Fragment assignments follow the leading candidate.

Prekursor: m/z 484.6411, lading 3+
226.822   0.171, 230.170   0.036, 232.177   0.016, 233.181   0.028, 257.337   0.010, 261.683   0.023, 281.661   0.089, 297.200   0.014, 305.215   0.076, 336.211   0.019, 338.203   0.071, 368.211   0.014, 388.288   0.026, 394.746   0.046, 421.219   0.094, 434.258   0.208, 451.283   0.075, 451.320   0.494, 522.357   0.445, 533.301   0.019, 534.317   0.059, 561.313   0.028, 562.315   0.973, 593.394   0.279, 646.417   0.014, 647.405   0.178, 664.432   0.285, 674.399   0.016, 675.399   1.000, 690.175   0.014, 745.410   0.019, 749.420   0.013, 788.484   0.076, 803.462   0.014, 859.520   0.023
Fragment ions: 261.683 = y2++; 297.200 = y3++; 305.215 = tag ion; 434.258 = b1; 451.320 = y1; 522.357 = y2; 534.317 = a2; 562.315 = b2; 593.394 = y3; 646.417 = y4-H2O; 647.405 = a3; 664.432 = y4; 675.399 = b3; 788.484 = b4; 859.520 = b5
Assignment: [TMTpro]-EQLIAAAK[TMTpro] [very high, 99%]
PTMs: a TMTpro tag on the N-terminus and a TMTpro tag on K8; Matched intensity: 83%; Cleavages seen: 7 of 7; Protein match: ABC transporter, ATP-binding protein (Bd1414, Q6MN48); Organism: Bdellovibrio bacteriovorus; Precursor neutral mass: 1450.901 Da

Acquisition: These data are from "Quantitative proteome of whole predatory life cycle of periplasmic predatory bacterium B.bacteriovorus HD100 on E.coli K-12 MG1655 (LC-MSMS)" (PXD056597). Sample organism: Bdellovibrio bacteriovorus HD100. Conditions of this sample: strain: HD100 and K-12 MG1655; material: cell pellet; genotype: wild type; medium: Ca/HEPES buffer. The proteins had been digested by trypsin. Instrument: Orbitrap Fusion Lumos.